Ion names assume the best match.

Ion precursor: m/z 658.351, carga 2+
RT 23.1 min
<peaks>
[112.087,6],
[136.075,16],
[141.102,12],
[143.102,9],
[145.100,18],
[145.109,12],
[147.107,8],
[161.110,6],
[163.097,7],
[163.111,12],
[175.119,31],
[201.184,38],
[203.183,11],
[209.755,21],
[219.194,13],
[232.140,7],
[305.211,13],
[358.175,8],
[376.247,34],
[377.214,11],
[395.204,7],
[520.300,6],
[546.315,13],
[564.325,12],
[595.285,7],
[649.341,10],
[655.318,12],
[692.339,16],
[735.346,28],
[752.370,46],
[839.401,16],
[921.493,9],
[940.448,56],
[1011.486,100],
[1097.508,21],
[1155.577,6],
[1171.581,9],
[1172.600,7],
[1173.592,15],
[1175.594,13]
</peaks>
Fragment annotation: 175.12 is y1, 232.14 is y2, 395.20 is y3, 655.32 is y5, 752.37 is y6, 839.40 is y7, 940.45 is y8, 376.25 is b1, 564.33 is b3, 921.49 is b6, 735.35 is y6-NH3, 546.32 is b3-H2O, 649.34 is prec-H2O++, 358.18 is internal-PPY, 112.09 is imm(R-NH3), 136.08 is imm(Y), 305.21 is tag ion
Plausible peptides:
1. [+304.2054]-ATSPPYYGR (almost certain, 99%)
PTMs: an iTRAQ 8-plex tag on the N-terminus
Chemical formula: C53[13C]7H90N15[15N]O17
Calculated monoisotopic mass: 1314.6875 Da
Matched intensity: 46%
Cleavages seen: 7 of 8
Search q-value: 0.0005
Residues whose order the peaks leave open: P5-Y6

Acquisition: Source organism: Triticum aestivum. Sample details: strain: near-isogenic line pair qDSI.4B.1-8; material: flag leaf; time: 7 days after anthesis; fraction: 8. Enzyme: trypsin. Note that the instrument was Q Exactive HF.